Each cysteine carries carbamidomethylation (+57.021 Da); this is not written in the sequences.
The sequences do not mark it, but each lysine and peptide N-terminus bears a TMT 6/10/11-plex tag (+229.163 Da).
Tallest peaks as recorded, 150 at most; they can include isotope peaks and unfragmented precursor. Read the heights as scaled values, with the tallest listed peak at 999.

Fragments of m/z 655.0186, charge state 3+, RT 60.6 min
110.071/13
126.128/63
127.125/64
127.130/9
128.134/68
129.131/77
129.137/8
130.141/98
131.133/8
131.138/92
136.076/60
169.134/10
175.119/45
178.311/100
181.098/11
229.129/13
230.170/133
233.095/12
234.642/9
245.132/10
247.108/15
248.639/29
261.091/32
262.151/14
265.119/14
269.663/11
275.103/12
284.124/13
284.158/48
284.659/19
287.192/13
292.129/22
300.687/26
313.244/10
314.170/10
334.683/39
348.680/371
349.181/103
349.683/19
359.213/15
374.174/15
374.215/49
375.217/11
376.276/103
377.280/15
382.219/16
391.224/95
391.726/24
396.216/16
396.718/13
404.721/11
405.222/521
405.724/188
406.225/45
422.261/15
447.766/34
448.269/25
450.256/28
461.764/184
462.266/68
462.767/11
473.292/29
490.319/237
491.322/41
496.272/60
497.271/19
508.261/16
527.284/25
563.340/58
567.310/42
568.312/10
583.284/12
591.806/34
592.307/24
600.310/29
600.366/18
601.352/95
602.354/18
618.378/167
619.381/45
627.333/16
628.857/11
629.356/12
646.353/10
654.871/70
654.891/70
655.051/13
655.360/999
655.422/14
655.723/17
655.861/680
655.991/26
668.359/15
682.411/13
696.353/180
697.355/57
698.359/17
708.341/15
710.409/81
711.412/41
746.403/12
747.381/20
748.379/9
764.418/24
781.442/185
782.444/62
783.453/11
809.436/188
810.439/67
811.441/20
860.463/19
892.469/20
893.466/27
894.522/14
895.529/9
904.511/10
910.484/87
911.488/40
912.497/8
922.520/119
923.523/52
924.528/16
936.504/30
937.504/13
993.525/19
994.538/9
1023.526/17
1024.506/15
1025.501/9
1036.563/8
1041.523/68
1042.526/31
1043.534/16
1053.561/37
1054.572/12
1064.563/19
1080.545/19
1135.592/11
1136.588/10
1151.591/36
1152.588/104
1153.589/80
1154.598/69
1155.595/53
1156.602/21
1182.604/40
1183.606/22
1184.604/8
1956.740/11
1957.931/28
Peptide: EHAELLMEYQNK (very strong)
PTMs: only the fixed ones; Elemental formula: C81[13C]8H141N19[15N]2O26S; Theoretical neutral mass: 1962.0286 Da; Share of listed intensity explained: 60%; Neutral mass: 1962.034 Da
Interpreted peaks: imm. H = 110.071, reporter = 126.128, reporter = 127.125, reporter = 127.130, reporter = 128.134, reporter = 129.131, reporter = 129.137, reporter = 130.141, reporter = 131.133, reporter = 131.138, imm. Y = 136.076, tag ion = 230.170, int(ME-CO) = 233.095, int(LM) = 245.132, b2^2 = 248.639, int(ME) = 261.091, b3^2 = 284.158, b3^2 iso1 = 284.659, int(YQ) = 292.129, int(AEL) = 314.170, b4^2 = 348.680, b4^2 iso1 = 349.181, b4^2 iso2 = 349.683, b1 = 359.213, int(LME) = 374.174, y1 = 376.276, y1 iso1 = 377.280, y4^2 = 391.224, y4^2 iso1 = 391.726, b5-H2O^2 = 396.216, b5-H2O^2 iso1 = 396.718, b5^2 = 405.222, b5^2 iso1 = 405.724, b5^2 iso2 = 406.225, b6^2 = 461.764, b6^2 iso1 = 462.266, b6^2 iso2 = 462.767, y2-NH3 = 473.292, y2 = 490.319, y2 iso1 = 491.322, b2 = 496.272, b2 iso1 = 497.271, b7^2 = 527.284, b3 = 567.310, b3 iso1 = 568.312, b8^2 = 591.806, b8^2 iso1 = 592.307, y3-H2O = 600.366, y3-NH3 = 601.352, y3-NH3 iso1 = 602.354, y3 = 618.378, y3 iso1 = 619.381, a4 = 668.359, b4 = 696.353, b4 iso1 = 697.355, b4 iso2 = 698.359, y4-NH3 = 764.418, y4 = 781.442, y4 iso1 = 782.444, y4 iso2 = 783.453, b5 = 809.436, b5 iso1 = 810.439, b5 iso2 = 811.441, y5-H2O = 892.469, y5-NH3 = 893.466, a6 = 894.522, a6 iso1 = 895.529, b6-H2O = 904.511, y5 = 910.484, y5 iso1 = 911.488, y5 iso2 = 912.497, b6 = 922.520, b6 iso1 = 923.523, b6 iso2 = 924.528, y6-NH3 = 1024.506, y6-NH3 iso1 = 1025.501, y6 = 1041.523, y6 iso1 = 1042.526, y6 iso2 = 1043.534, b7 = 1053.561, b7 iso1 = 1054.572, b8 = 1182.604, b8 iso1 = 1183.606, b8 iso2 = 1184.604
Likely co-fragmented peptide: GYLFPEGAAR (2+, m/z 655.36): y1 = 175.119, y4 = 374.215, b2 = 450.256, b3 = 563.340, y6 = 600.310, b4 = 710.409, y7 = 747.381, y8 = 860.463, b6 = 936.504, b7 = 993.525, y9 = 1023.526, b8 = 1064.563

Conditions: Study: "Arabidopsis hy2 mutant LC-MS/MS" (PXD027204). Organism of origin: Arabidopsis thaliana. Conditions of this sample: strain: Col-4; material: seedlings; genotype: wild type; medium: half-strength Murashige and Skoog, 1% sucrose, agar; fraction: 5. enzyme=trypsin. Tandem mass spectra were obtained on Orbitrap Fusion Lumos by means of HCD fragmentation.